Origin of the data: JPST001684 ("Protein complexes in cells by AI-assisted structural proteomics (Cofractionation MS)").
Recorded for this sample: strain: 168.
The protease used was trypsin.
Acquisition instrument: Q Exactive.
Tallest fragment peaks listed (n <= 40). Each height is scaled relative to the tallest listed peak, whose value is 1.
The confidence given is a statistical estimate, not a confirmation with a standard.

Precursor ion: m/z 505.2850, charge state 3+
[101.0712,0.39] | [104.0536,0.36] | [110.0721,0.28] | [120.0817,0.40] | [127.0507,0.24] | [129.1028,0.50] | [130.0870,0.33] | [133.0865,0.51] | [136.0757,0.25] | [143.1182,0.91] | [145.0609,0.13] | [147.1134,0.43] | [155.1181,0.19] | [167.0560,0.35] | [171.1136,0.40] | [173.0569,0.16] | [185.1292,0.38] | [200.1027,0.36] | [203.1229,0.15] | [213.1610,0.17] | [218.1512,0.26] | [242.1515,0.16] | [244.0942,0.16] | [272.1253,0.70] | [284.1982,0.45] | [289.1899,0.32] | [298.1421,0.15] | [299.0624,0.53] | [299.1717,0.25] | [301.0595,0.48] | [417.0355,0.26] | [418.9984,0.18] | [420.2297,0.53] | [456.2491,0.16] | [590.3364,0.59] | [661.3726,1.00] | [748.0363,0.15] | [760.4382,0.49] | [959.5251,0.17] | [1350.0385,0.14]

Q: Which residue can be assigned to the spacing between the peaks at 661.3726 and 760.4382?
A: With a residue mass of 99.0684, valine (V) matches the gap of 99.0656.

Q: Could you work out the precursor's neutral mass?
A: Evaluating 3 × (m/z − 1.00728) gives 1512.833 Da.

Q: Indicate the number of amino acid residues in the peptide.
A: The peptide is 16 residues long.

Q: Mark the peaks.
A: 101.0712 (imm Q) | 104.0536 (imm M) | 129.1028 (y1-H2O) | 130.0870 (y1-NH3) | 143.1182 (internal-AV-CO) | 145.0609 (a2) | 147.1134 (y1) | 171.1136 (internal-AV) | 173.0569 (b2) | 185.1292 (internal-LA) | 200.1027 (internal-AQ) | 213.1610 (internal-VL) | 218.1512 (y2) | 242.1515 (internal-AVA) | 272.1253 (b3) | 284.1982 (internal-VLA) | 289.1899 (y3) | 299.1717 (internal-VAQ) | 420.2297 (y4) | 456.2491 (b5) | 590.3364 (y6) | 661.3726 (y7) | 760.4382 (y8)

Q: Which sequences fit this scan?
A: GDVLAVAQVAGIMAAK
Confidence: high
Other candidates: nothing close